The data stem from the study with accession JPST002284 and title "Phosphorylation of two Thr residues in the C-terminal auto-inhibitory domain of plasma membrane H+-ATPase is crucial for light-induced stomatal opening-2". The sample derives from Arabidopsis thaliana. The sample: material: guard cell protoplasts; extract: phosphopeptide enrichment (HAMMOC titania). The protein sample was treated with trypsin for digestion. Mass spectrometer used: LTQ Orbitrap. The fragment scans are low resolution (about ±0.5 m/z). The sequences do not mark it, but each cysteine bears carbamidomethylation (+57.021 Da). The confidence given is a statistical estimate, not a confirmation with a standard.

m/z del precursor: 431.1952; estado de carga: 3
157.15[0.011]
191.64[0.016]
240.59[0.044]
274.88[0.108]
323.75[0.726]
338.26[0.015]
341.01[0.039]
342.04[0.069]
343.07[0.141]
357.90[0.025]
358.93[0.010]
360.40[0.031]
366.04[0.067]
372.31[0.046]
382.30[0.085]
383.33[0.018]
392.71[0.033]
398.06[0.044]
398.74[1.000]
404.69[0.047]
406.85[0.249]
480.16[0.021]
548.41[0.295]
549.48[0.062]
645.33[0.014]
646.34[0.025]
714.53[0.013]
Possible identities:
1. RRS(+79.97)PS(+79.97)PLYR: 0.99
PTMs: phosphorylation on S3 and phosphorylation on S5; Molecular formula: C49H84N18O19P2; Calculated monoisotopic mass: 1290.5635 Da; Measured neutral mass: 1290.564 Da
Assigned peaks: 274.88 y4++, 323.75 b5-H3PO4++, 338.26 y2, 357.90 y6-H3PO4++, 372.31 b6-H3PO4++, 382.30 b3-H3PO4, 383.33 b3-H3PO4 isotope, 398.74 p-H3PO4+++, 406.85 y6++, 480.16 b3, 548.41 y4, 549.48 y4 isotope, 646.34 b5-H3PO4, 714.53 y6-H3PO4